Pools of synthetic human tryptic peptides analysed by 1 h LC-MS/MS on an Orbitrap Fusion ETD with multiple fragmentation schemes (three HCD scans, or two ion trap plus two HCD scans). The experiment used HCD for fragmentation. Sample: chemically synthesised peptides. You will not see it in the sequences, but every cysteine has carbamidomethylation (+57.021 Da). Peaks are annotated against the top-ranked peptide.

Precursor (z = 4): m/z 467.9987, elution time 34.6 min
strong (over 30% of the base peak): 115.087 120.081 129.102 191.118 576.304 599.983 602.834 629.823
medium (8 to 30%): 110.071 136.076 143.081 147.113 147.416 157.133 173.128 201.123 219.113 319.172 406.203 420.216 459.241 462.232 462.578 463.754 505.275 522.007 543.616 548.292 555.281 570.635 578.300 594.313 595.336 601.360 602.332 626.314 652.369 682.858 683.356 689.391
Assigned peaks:
Imm-H 110.071
a2 115.087
Imm-F 120.081
b2 143.081
b4-NH3^2 191.118
int. AF 219.113
y3 319.172
y4 406.203
y13^3 462.232
y5 505.275
y16^3 576.304
y11-NH3^2 578.300
y17^3 599.983
b12^2 626.314
b13^2 682.858
b13^2+i 683.356
y7 689.391
Matches:
1. AAVRSPDQAFHALVSGSR: 90%
PTMs: none
Formula: C80H129N27O25
Mass error: +0.2 ppm
Backbone bonds with an ion: 8 of 17
Stretches of unproven order: V3-S5, P6-H11, G16-R18